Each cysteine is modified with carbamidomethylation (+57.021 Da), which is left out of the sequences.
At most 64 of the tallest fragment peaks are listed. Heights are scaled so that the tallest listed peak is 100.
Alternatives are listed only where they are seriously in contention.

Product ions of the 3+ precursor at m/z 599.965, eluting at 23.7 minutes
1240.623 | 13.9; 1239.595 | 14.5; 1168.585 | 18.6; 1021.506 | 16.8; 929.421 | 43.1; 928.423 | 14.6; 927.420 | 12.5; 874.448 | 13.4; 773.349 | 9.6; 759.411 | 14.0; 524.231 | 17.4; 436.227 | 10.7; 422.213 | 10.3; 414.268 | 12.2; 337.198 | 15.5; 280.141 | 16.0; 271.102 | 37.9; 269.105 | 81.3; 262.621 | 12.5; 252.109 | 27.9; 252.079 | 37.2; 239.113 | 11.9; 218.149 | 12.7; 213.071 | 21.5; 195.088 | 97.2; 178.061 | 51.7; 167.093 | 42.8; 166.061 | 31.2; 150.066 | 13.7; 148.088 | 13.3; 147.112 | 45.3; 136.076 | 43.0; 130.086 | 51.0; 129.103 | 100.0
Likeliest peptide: GHGLGHAFFDGREAQAK
P(correct): 99%
Modifications: none; Bond coverage: 10 of 16; Observed mass: 1796.873 Da
Matched peaks:
1240.623 | 13.9 "?"; 1239.595 | 14.5 "y11"; 1168.585 | 18.6 "y10"; 1021.506 | 16.8 "y9"; 929.421 | 43.1 "?"; 928.423 | 14.6 "?"; 927.420 | 12.5 "?"; 874.448 | 13.4 "y8"; 773.349 | 9.6 "?"; 759.411 | 14.0 "y7"; 524.231 | 17.4 "?"; 436.227 | 10.7 "?"; 422.213 | 10.3 "b5"; 414.268 | 12.2 "?"; 337.198 | 15.5 "?"; 280.141 | 16.0 "b6²⁺"; 271.102 | 37.9 "?"; 269.105 | 81.3 "?"; 262.621 | 12.5 "?"; 252.109 | 27.9 "b3"; 252.079 | 37.2 "?"; 239.113 | 11.9 "?"; 218.149 | 12.7 "y2"; 213.071 | 21.5 "?"; 195.088 | 97.2 "b2"; 178.061 | 51.7 "?"; 167.093 | 42.8 "a2"; 166.061 | 31.2 "?"; 150.066 | 13.7 "?"; 148.088 | 13.3 "?"; 147.112 | 45.3 "y1"; 136.076 | 43.0 "?"; 130.086 | 51.0 "y1-NH3"; 129.103 | 100.0 "y1-H2O"

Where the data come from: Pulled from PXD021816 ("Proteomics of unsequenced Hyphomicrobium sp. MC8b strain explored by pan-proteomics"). Sampled organism(s): Hyphomicrobium sp. MC8b. Sample conditions: strain: MC8b; material: cells; medium: mineral minimal medium; time: exponential phase; genome: PRJEB40967. The proteins had been digested by trypsin. Analysis was carried out on Q Exactive HF.